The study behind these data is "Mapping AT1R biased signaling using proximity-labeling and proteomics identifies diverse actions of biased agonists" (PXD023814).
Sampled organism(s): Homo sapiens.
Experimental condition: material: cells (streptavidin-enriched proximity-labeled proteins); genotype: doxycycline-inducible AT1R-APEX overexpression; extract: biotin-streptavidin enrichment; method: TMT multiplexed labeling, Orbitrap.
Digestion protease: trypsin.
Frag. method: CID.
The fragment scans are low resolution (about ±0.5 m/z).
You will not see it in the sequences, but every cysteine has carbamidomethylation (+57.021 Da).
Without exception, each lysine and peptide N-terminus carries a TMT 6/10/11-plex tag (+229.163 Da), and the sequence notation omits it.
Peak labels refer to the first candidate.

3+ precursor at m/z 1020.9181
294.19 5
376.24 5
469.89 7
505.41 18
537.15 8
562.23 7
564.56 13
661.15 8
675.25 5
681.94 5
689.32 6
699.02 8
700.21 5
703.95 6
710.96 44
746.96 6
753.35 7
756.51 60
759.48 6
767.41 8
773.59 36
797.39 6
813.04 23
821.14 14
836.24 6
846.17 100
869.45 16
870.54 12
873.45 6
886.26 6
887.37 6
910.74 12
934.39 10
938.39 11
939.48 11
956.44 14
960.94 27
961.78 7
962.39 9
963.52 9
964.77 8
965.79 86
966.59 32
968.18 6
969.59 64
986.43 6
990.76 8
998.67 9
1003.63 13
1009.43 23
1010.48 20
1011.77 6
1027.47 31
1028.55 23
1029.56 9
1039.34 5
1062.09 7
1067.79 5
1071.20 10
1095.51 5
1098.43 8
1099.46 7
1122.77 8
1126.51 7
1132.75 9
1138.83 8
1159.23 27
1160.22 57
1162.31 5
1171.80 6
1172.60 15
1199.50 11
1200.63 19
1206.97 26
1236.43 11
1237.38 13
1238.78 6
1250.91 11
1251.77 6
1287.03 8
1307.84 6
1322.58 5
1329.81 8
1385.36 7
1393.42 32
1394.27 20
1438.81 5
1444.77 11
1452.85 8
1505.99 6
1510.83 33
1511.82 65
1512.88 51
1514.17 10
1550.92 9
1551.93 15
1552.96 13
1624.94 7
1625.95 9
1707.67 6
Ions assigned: 938.39 [y8] | 1098.43 [y9 +C] | 1199.50 [y10 +T] | 1510.83 [y13 +PTI] | 756.51 [b5] | 869.45 [b6 +L] | 956.44 [b7 +S] | 1027.47 [b8 +A] | 1550.92 [b13] | 1062.09 [b18^2] | 1159.23 [b20^2 +GH] | 746.96 [y13-18^2] | 1172.60 [y22-18^2] | 1200.63 [b21-18^2] | 1009.43 [b8-18 or y18-17^2] | 1028.55 [b8 M+1] | 1099.46 [y9 M+1]
Sequence: VQELGLSAPLTVLPTITCGHTIEILR, fairly high
Mods: only the fixed ones
Formula: C134[13C]4H235N34[15N]O40S
Calculated monoisotopic mass: 3059.7256 Da
Precursor error: +2.2 ppm
Share of listed intensity explained: 21%
Backbone bonds with an ion: 9 of 25
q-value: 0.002
Precursor neutral mass: 3059.732 Da